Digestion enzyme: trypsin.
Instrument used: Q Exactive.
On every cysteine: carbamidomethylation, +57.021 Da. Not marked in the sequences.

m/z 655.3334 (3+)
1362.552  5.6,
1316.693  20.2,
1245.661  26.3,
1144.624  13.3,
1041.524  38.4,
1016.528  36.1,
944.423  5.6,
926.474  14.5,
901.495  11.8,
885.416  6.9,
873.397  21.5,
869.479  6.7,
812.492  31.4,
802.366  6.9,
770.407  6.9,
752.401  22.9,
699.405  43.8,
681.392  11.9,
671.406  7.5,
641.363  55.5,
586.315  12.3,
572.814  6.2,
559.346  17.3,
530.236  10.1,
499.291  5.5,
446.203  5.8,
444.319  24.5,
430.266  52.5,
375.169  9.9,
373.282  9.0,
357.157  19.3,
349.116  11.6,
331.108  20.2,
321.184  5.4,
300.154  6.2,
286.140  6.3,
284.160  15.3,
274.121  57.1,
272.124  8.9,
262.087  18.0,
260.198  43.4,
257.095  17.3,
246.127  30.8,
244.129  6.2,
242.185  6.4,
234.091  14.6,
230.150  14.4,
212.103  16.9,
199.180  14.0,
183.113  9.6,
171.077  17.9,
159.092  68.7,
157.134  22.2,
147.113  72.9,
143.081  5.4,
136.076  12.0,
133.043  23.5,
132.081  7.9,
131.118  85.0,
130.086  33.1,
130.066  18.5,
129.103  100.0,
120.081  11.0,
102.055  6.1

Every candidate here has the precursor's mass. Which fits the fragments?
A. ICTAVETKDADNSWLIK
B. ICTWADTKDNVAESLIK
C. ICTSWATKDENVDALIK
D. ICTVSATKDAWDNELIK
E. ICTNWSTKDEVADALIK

Answer: C

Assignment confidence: 0.99
Peak labels:
- y1, 147.113
- y2, 260.198
- y3, 373.282
- y4, 444.319
- y5, 559.346
- y8, 901.495
- y9, 1016.528
- y10, 1144.624
- y10 2+, 572.814
- y11, 1245.661
- y12, 1316.693
- b2, 274.121
- b3, 375.169
- y1-H2O, 129.103
- y1-NH3, 130.086
- y2-H2O, 242.185
- b3-H2O, 357.157
- b7-H2O, 802.366
- a2, 246.127
- internal VDA, 286.140
- internal DAL, 300.154
- internal CTS-H2O, 331.108
- internal CTS, 349.116
- internal TSWA, 446.203
- imm(E), 102.055
- imm(C(cam)), 133.043
- imm(W), 159.092
Probably co-isolated: KAGIESIIIDGVEPNPSVK, 3+, precursor 656.04. Ions: y4 430.266, b5 499.291, y6 641.363, b7 699.405, y7 770.407, b8 812.492, y8 869.479, y10 1041.524